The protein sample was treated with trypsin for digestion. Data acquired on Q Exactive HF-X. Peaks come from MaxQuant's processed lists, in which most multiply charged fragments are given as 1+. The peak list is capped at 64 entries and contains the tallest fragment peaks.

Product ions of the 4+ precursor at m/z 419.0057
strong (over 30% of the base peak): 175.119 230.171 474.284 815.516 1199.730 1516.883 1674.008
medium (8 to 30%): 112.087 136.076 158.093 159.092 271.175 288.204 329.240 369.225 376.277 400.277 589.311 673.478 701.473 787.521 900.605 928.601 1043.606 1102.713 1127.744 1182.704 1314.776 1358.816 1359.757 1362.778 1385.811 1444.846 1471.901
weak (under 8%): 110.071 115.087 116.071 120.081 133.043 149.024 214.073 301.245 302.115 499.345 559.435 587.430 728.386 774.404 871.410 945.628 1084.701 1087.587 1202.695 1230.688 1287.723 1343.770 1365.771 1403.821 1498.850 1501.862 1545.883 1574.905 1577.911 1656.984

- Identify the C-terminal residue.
  R, that is, arginine.

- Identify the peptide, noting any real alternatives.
  (tmt)-K(tmt)NNLRDWLR
Assignment confidence: very strong, 99%

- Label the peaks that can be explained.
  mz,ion
112.087,imm(R-NH3)
158.093,y1-NH3
159.092,imm(W)
175.119,y1
230.171,cleaved tag
271.175,y2-NH3
288.204,y2
474.284,y3
559.435,a1
587.430,b1
589.311,y4
673.478,a2
701.473,b2
728.386,y5-NH3
787.521,a3
815.516,b3
900.605,a4
928.601,b4
1084.701,b5
1182.704,b6-NH3
1199.730,b6
1385.811,b7

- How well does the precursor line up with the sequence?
  Theory gives m/z 419.0057; the error is then -0.1 ppm.